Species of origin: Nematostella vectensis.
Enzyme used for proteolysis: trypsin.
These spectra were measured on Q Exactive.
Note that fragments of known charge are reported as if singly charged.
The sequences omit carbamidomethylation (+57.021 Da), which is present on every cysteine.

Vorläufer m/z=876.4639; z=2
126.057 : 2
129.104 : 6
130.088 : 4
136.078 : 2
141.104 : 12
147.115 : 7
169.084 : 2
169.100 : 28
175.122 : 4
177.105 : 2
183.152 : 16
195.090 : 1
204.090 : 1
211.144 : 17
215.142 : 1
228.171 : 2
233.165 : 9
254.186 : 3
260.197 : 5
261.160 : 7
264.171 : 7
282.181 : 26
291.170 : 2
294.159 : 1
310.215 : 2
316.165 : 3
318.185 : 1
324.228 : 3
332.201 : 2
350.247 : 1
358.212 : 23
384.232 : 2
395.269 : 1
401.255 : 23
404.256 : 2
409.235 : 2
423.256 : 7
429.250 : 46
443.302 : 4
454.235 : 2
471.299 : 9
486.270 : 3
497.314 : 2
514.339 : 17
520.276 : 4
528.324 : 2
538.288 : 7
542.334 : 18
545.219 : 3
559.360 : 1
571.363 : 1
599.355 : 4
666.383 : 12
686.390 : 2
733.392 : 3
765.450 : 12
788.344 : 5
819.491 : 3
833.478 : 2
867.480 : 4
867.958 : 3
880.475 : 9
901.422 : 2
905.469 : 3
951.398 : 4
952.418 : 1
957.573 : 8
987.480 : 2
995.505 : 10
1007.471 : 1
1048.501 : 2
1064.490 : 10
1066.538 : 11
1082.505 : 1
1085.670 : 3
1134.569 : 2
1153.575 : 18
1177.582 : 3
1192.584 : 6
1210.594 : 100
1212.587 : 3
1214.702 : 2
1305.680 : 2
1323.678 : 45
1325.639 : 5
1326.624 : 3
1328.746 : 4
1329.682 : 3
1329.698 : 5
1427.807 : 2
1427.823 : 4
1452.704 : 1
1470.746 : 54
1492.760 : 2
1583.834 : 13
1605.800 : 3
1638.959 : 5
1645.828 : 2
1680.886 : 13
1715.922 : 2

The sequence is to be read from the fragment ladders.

A neutral mass of 1750.913 Da follows from the precursor at m/z 876.4639 with charge 2+.

y series read C-terminus first; origin at water plus a proton (19.018):
y1 147.115: +128.097 = K
y2 260.197: +113.082 = L/I
y3 423.256: +163.059 = Y
y4 538.288: +115.032 = D
y5 666.383: +128.095 = K
y6 765.450: +99.067 = V
y7 880.475: +115.025 = D
y8 995.505: +115.030 = D
y9 1066.538: +71.033 = A
y10 1153.575: +87.037 = S
y11 1210.594: +57.019 = G
y12 1323.678: +113.084 = L/I
y13 1470.746: +147.068 = F
y14 1583.834: +113.088 = L/I
y15 1680.886: +97.052 = P
Gap from the last y ion to MH+: 71.03 = A

b series from the N-terminal end, starting value H+ (1.007):
b2 169.100: +168.093 = a gap that could be A + P
b3 282.181: +113.081 = L/I
b4 429.250: +147.069 = F
b5 542.334: +113.084 = L/I
b6 599.355: +57.021 = G
b7 686.390: +87.035 = S
b(n) 987.480: +301.090 = a gap that could be D + W

So the match is APIFIGSADDVKDYLK, and its mass works out to 1750.914 Da. Telling L from I takes more than these masses.

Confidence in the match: very strong, 99%
What each peak is:
y_1 147.115
y_2 260.197
y_3 423.256
y_4 538.288
y_5 666.383
y_6 765.450
y_7 880.475
y_8 995.505
y_9 1066.538
y_10 1153.575
y_11 1210.594
y_12 1323.678
y_13 1470.746
y_14 1583.834
y_15 1680.886
b_2 169.100
b_3 282.181
b_4 429.250
b_5 542.334
b_6 599.355
b_7 686.390
b_10 987.480
y_1-NH3 130.088
y_4-H2O 520.276
y_11-H2O 1192.584
y_12-H2O 1305.680
b_3-H2O 264.171
a_2 141.104
a_3 254.186
a_4 401.255
a_5 514.339
a_6 571.363
parent-NH3++ 867.958
int(PI) 211.144
int(VK) 228.171
int(IF-CO) 233.165
int(IF) 261.160
int(PIF) 358.212
int(PIFI) 471.299
imm. Y 136.078